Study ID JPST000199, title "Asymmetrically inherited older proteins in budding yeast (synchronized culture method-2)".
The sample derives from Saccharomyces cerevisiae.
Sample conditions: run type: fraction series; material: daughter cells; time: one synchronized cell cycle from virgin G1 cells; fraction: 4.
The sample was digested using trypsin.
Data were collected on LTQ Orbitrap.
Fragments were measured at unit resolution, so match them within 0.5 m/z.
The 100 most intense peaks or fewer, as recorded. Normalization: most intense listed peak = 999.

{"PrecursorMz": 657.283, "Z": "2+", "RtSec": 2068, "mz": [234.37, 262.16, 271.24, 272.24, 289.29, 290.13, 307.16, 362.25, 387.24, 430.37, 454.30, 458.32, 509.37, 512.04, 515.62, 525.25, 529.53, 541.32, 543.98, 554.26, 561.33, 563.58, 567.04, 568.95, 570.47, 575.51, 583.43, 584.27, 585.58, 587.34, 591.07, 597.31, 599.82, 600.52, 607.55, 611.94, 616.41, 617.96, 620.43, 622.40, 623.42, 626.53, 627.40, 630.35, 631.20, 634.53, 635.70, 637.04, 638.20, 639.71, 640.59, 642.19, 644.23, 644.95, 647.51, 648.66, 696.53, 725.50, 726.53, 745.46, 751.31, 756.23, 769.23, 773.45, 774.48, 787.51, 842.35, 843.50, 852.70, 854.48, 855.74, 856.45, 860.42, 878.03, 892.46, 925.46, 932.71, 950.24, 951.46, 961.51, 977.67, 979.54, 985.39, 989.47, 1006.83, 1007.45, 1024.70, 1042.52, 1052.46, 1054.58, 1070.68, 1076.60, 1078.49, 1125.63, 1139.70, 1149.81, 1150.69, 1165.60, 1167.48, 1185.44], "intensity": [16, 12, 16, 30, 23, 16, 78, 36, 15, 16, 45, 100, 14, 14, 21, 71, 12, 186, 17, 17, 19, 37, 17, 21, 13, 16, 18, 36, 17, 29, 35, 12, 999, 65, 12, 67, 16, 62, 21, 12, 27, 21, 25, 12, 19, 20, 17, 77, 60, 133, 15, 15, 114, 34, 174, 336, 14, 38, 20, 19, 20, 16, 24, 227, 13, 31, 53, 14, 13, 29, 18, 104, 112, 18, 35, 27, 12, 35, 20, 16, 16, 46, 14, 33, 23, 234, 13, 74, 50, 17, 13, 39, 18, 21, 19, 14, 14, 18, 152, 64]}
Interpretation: DRGEWESFC[Carbamidomethyl]K
Conf.: 99%
Mods: carbamidomethylation on C9
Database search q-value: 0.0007
Protein: Alcohol O-acetyltransferase 2 (ATF2, P53296)
Neutral mass: 1312.551 Da
Order not shown by the fragments: G3-E4
Ions assigned:
y2: 307.16
y3: 454.30
y4: 541.32
y6: 856.45
y8: 1042.52
y9 2+: 599.82
b2: 272.24
b4: 458.32
b5: 644.23
b6: 773.45
b7: 860.42
b8: 1007.45
b9: 1167.48
y2-H2O: 289.29
b5-NH3: 627.40
b7-H2O: 842.35
b8-H2O: 989.47
a8: 979.54
precursor-H2O 2+: 648.66
b6 iso1: 774.48
b7-H2O iso1: 843.50